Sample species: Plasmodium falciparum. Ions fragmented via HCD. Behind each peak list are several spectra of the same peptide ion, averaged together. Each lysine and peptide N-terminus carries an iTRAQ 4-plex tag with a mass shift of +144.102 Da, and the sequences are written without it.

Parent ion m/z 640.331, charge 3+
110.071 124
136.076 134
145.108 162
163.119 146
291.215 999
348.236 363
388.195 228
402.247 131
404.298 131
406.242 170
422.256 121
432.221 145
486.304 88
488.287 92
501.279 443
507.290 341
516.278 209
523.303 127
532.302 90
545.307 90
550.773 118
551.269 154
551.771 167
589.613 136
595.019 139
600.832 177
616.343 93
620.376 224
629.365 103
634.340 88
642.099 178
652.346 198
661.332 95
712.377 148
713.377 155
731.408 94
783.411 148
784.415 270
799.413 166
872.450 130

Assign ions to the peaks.
* 145.108 = intact tag
* 291.215 = y1
* 388.195 = b2
* 406.242 = y2
* 501.279 = b3
* 507.290 = y3
* 620.376 = y4
* 661.332 = y11(2+)
* 712.377 = b5
* 731.408 = y5-18
* 783.411 = b6

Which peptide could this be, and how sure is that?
{"QDLPNAMNAAEITDK": "99%"}

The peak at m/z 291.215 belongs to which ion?
The ion y1 gives the peak at m/z 291.215; it corresponds to the last residue (K), charge 1+.

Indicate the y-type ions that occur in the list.
y1, y2, y3, y4 and y11.

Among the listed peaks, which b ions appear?
b2, b3, b5 and b6.